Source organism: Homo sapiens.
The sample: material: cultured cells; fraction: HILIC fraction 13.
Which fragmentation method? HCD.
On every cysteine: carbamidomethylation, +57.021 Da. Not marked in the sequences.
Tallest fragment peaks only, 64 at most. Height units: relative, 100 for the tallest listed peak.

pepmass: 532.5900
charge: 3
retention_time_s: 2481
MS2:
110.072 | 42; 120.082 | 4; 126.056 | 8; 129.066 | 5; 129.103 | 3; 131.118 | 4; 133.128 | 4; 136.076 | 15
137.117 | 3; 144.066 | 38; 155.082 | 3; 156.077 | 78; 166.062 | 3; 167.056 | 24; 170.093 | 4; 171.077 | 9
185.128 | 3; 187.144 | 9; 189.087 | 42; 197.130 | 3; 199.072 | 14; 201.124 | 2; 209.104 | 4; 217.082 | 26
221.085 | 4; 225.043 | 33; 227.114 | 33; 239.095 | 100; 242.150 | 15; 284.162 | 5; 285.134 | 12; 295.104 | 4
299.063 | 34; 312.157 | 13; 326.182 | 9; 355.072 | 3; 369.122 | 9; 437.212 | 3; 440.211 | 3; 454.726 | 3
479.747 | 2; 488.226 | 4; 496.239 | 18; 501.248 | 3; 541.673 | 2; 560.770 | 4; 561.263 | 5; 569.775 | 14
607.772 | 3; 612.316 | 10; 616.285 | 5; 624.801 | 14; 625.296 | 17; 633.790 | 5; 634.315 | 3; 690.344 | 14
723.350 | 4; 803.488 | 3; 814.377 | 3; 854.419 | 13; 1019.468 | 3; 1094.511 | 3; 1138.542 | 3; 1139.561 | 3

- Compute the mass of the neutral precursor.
  It is 1594.748 Da, since (m/z − 1.00728) × 3 gives that value.

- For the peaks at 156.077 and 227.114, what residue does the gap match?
  The gap equals 71.037 and corresponds to alanine (A), which has a residue mass of 71.037.

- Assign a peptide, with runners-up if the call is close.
  DTLQFHNQGTQVAH
Match probability: 0.99

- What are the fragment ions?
  110.072: immonium H
120.082: immonium F
156.077: y1
189.087: a2
199.072: b2-H2O
209.104: y2-H2O
217.082: b2
227.114: y2
242.150: int(LQ)
285.134: int(FH)
312.157: b3-H2O
326.182: y3
437.212: y4-NH3
440.211: b4-H2O
496.239: y9 2+
560.770: y10-H2O 2+
561.263: y10-NH3 2+
569.775: y10 2+
612.316: y6
624.801: y11-H2O 2+
625.296: y11-NH3 2+
690.344: y12 2+
723.350: y7-NH3
854.419: y8
1138.542: y10

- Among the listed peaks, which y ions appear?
  y1, y2, y3, y6, y8, y9, y10 and y12.